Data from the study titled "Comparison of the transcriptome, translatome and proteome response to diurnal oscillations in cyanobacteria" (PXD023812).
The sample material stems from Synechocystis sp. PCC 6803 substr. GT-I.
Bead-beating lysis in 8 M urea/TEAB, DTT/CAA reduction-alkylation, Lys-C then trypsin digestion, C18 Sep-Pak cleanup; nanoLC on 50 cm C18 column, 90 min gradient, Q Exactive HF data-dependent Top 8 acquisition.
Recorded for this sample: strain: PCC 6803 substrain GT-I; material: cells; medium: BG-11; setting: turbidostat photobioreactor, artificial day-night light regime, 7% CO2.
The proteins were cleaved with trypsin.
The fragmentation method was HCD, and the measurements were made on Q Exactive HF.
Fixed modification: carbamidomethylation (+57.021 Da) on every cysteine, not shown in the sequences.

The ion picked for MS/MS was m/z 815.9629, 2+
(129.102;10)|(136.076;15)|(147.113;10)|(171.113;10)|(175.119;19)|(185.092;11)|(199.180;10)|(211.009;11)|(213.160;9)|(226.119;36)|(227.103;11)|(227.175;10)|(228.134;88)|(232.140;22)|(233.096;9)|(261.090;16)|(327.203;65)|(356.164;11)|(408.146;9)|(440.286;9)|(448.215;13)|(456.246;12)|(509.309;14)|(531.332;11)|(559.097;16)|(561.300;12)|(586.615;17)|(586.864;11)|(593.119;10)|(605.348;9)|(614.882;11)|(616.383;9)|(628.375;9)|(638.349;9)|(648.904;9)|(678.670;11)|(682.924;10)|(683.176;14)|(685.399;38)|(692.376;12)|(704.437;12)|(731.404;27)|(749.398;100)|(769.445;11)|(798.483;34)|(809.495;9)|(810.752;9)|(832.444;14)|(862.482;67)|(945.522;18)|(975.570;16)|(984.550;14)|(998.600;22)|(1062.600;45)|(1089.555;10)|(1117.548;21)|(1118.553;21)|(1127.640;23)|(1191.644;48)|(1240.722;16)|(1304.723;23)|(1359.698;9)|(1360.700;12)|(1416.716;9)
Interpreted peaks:
ion	m/z
y1 +R	175.12
y5	605.35
y6 +S	692.38
y7 +G	749.40
y8 +L	862.48
y9 +L	975.57
y10 +S	1062.60
y11 +E	1191.64
y12 +L	1304.72
b2 +IN	228.13
b3 +V	327.20
b4 +L	440.29
b7 +ESL	769.45
y6-CH4SO	628.38
y7-CH4SO	685.40
y8-CH4SO	798.48
y10-CH4SO	998.60
y11-CH4SO	1127.64
y12-CH4SO	1240.72
b6-H2O	638.35
int LG	171.11
int LL-CO	199.18
int VL	213.16
int LL	227.18
int NVLE	456.25
Match: INVLESLLGSAM(ox)VLR (0.99)
Chemical formula: C71H127N19O22S; Theoretical neutral mass: 1629.9124 Da; Mass error: -0.7 ppm; Cleavages seen: 10 of 14; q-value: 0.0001; Protein: Twitching mobility protein (pilT, P74349); Position in protein: 159-173; Measured neutral mass: 1629.911 Da; Order taken from the database: I1-N2, A11-L14